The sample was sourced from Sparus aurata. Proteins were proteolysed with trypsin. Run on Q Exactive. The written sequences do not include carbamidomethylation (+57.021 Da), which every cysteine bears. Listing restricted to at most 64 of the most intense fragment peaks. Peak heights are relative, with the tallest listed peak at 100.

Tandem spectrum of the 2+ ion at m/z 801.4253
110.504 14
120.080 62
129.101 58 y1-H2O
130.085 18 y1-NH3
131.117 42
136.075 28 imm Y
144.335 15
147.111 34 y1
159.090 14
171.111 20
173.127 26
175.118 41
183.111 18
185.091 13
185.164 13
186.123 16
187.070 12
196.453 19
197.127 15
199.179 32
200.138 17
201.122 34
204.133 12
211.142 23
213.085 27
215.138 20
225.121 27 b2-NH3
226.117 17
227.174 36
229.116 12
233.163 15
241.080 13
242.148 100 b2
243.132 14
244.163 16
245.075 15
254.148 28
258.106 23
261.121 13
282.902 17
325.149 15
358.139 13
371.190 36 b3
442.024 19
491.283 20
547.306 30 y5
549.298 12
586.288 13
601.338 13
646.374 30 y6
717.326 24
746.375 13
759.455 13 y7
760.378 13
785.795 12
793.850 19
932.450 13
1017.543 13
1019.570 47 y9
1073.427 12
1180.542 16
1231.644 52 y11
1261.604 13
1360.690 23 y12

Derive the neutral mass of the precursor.
1600.836 Da, calculated as (m/z − 1.00728) × 2.

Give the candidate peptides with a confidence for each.
- LQEPDPYIVALSEK (confidence 99%)

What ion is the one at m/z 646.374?
Ion y6 is the peak at m/z 646.374: the last 6 residues (VALSEK), charge 1+.

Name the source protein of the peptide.
Nicotinate phosphoribosyltransferase (NAPRT, A0A671WFT6), residues 519 to 532.

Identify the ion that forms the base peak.
Ion: b2. m/z: 242.148. Corresponds to the first 2 residues (LQ), charge 1+.